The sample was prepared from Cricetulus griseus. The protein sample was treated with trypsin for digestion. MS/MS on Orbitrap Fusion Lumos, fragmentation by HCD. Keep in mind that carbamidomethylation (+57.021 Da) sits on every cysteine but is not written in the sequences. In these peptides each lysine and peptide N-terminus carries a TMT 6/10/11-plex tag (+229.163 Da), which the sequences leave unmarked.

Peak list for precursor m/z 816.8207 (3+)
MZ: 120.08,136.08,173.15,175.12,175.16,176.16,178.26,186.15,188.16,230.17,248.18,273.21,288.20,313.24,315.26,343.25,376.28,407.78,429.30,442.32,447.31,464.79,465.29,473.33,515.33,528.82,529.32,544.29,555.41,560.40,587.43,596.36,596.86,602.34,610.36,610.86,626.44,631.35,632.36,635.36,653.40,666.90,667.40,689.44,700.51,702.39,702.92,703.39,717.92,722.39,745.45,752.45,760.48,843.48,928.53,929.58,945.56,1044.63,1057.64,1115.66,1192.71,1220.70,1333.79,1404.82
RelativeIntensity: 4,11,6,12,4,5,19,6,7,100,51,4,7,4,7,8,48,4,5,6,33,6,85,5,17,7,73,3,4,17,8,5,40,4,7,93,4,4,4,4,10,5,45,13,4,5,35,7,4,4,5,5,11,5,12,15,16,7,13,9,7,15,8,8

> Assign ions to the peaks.
136.08 immonium Y | 230.17 intact tag | 376.28 y1 | 407.78 b3++ | 429.30 y2-H2O | 447.31 y2 | 465.29 b4++ | 529.32 b5++ | 560.40 y3 | 587.43 b1 | 602.34 b6-NH3++ | 610.86 b6++ | 667.40 b7++ | 689.44 y4 | 700.51 b2 | 702.92 b8++ | 752.45 b9++ | 760.48 y5 | 928.53 y7-NH3 | 929.58 b4 | 945.56 y7 | 1044.63 y8 | 1057.64 b5 | 1115.66 y9 | 1192.71 a6 | 1220.70 b6 | 1333.79 b7 | 1404.82 b8

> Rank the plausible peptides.
#1 KINDQYIAVQGAELAK - almost certain

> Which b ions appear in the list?
b1, b2, b3, b4, b5, b6, b7, b8 and b9.

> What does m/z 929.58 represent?
The identity of the m/z 929.58 peak is b4: the first 4 residues (KIND), charge 1+.

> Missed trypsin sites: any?
The sequence shows 1: after K1.